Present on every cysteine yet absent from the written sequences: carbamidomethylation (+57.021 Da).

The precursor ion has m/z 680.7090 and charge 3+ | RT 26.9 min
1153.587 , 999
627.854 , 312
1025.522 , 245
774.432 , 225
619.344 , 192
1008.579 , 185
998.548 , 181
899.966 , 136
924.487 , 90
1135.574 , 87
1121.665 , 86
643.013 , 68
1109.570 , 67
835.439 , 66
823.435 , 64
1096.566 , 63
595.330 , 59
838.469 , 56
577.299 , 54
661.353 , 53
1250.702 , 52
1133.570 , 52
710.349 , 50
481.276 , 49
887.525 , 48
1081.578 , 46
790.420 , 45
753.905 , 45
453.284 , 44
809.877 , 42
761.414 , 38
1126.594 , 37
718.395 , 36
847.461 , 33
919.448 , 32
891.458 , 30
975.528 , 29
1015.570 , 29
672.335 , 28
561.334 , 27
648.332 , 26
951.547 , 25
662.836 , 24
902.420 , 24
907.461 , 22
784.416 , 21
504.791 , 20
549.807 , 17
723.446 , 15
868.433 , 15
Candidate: LKEYANAEIGLDKYAITK (prob. 99%)
Mass error: +5.5 ppm | Matched intensity: 22% | Backbone bonds with an ion: 11 of 17 | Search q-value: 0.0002 | Taxon: Arabidopsis thaliana | Neutral mass: 2039.105 Da | Order taken from the database: N6-A7, K13-K18
What each peak is:
1008.58,y9
899.97,y16^2+
1121.67,y10
643.01,y17^3+
835.44,y15^2+
838.47,y7
1250.70,y11
790.42,b7
753.91,y14^2+
718.40,y13^2+
919.45,b8
891.46,y16-NH3^2+
561.33,y10^2+
951.55,y8
902.42,b8-NH3
504.79,y9^2+
723.45,y6

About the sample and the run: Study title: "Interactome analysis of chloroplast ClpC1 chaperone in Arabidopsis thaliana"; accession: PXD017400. The sample is from Arabidopsis thaliana. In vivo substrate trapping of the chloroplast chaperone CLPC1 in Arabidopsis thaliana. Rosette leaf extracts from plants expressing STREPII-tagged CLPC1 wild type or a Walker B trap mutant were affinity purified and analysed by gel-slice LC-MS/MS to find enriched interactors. Recorded for this sample: material: rosette leaf, StrepTactin affinity eluate. The sample was digested using trypsin. MS instrument: Q Exactive.